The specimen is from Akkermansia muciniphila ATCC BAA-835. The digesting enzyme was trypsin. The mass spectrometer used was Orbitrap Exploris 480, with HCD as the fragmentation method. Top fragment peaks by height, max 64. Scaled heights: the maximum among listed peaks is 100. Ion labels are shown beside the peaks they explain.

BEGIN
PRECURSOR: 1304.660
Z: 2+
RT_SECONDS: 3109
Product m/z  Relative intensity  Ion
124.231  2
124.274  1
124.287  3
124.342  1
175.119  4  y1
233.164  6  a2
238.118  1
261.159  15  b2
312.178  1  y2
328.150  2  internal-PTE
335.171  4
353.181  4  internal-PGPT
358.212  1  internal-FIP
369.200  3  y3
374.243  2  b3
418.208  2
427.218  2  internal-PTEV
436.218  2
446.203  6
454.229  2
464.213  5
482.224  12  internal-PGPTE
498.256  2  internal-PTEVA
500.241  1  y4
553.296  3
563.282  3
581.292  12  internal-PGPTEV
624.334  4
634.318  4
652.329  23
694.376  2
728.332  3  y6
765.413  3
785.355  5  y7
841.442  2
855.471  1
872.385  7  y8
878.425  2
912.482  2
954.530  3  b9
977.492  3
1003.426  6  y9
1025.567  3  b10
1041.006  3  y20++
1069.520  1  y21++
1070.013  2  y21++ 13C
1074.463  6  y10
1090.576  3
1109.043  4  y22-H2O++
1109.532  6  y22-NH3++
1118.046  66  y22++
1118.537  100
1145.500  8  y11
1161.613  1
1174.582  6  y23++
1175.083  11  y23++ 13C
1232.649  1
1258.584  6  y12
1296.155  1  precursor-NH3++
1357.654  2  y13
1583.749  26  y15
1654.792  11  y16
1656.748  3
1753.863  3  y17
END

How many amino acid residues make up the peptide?
25 residues.

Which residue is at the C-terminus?
R = arginine.

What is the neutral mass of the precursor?
By the relation M = (m/z − 1.00728) × 2, M is 2607.305 Da.

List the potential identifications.
LFIPGPTEVAPEVLAAMSGPMMGHR, probability 99%

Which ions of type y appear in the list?
y1, y2, y3, y4, y6, y7, y8, y9, y10, y11, y12, y13, y15, y16, y17, y20, y21, y22 and y23.